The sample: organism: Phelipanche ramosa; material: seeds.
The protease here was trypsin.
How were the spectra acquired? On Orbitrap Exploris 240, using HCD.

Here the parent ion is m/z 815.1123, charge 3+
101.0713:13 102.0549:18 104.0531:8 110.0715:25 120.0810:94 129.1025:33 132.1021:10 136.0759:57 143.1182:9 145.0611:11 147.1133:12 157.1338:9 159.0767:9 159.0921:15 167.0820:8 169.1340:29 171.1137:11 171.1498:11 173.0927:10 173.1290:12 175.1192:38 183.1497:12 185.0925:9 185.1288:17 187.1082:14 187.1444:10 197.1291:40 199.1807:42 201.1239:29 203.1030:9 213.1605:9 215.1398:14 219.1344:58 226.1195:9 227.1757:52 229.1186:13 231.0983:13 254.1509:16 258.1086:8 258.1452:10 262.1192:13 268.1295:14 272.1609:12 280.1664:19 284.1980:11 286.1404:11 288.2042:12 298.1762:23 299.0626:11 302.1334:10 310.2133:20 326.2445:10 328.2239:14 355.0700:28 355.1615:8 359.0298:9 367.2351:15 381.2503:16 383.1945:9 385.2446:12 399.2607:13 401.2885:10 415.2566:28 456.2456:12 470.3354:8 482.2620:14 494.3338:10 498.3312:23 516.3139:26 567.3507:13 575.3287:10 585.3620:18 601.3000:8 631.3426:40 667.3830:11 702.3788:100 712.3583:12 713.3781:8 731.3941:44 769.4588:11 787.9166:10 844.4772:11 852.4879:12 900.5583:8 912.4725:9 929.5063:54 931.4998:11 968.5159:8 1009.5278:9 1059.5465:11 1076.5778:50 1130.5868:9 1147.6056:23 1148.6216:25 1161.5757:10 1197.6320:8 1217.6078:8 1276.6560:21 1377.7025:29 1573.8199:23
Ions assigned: 175.1192 = y1+ +R, 288.2042 = y2+ +L, 401.2885 = y3+ +I, 516.3139 = y4+ +D, 631.3426 = y5+ +D, 702.3788 = y6+ +A, 929.5063 = y8+ +NL, 1076.5778 = y9+ +F, 1147.6056 = y10+ +A, 1276.6560 = y11+ +E, 1377.7025 = y12+ +T, 1573.8199 = y14+ +PV, 227.1757 = b2+ +LL, 328.2239 = b3+ +T, 399.2607 = b4+ +A, 498.3312 = b5+ +V, 585.3620 = b6+ +S, 912.4725 = y8-NH3+, 1059.5465 = y9-NH3+, 1130.5868 = y10-NH3+, 310.2133 = b3-H2O+, 381.2503 = b4-H2O+, 567.3507 = b6-H2O+, 852.4879 = b9-H2O+, 199.1807 = a2+, 470.3354 = a5+, 143.1182 = int. AV-CO, 157.1338 = int. LA-CO, 167.0820 = int. SP-H2O, 169.1340 = int. PV-CO, 171.1137 = int. AV, 173.0927 = int. TA, 173.1290 = int. VT-CO, 185.0925 = int. SP, 185.1288 = int. LA, 187.1082 = int. VS, 187.1444 = int. LT-CO, 197.1291 = int. PV, 201.1239 = int. VT, 203.1030 = int. TE-CO, 215.1398 = int. LT, 229.1186 = int. DI, 231.0983 = int. TE, 254.1509 = int. TAV-H2O, 258.1452 = int. AVS, 262.1192 = int. FN, 268.1295 = int. PST-H2O, 272.1609 = int. TAV, 280.1664 = int. TPV-H2O, 286.1404 = int. PST, 298.1762 = int. TPV, 302.1334 = int. TEA, 383.1945 = int. PSTP, 385.2446 = int. LTAV, 482.2620 = int. PSTPV, 102.0549 = imm E, 120.0810 = imm F
Interpretation: LLTAVSPSTPVTEAFNLADDILR
Chance of being right: 0.99
Theoretical neutral mass: 2442.3006 Da
Bond coverage: 17 of 22
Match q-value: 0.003
Observed mass: 2442.315 Da
Order taken from the database: P7-T9, P10-V11, N16-L17